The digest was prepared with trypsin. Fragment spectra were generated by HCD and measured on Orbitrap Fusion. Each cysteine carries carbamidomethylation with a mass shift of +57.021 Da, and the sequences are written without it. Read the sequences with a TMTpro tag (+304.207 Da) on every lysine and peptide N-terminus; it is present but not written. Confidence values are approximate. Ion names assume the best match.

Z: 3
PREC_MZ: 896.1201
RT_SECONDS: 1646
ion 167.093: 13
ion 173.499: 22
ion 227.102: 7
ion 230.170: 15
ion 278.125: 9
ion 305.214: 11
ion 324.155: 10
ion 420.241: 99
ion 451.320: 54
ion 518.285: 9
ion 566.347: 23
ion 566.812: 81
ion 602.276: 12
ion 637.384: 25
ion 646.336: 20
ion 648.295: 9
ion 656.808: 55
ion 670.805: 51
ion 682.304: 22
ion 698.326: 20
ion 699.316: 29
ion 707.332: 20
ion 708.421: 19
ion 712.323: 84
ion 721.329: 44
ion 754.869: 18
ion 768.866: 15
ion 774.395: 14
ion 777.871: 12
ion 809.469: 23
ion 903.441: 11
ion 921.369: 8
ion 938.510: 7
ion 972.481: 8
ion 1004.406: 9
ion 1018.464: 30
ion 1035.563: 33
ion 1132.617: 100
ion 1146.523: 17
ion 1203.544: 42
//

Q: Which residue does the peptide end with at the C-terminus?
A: The residue is lysine (K).

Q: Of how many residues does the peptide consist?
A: Its length is 19 residues.

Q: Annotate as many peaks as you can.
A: 451.320 -> y1, 566.347 -> y2, 637.384 -> y3, 708.421 -> y4, 809.469 -> y5, 938.510 -> y6, 1035.563 -> y7, 518.285 -> y7(2+), 1132.617 -> y8, 566.812 -> y8(2+), 420.241 -> b1, 646.336 -> b3, 774.395 -> b4, 903.441 -> b5, 1018.464 -> b6, 1146.523 -> b7, 1203.544 -> b8, 670.805 -> b9(2+), 721.329 -> b10(2+), 777.871 -> b11(2+), 712.323 -> b10-H2O(2+), 768.866 -> b11-H2O(2+), 227.102 -> int. PE, 324.155 -> int. PPE, 305.214 -> cleaved tag

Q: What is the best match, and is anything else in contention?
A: DPEQEDQGHTLPPETAADK
Confidence in the match: 99%
Other possibilities: none in contention

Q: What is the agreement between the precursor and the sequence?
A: The expected m/z is 896.1199, making the error +0.2 ppm.

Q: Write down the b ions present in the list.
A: b1, b3, b4, b5, b6, b7, b8, b9, b10 and b11.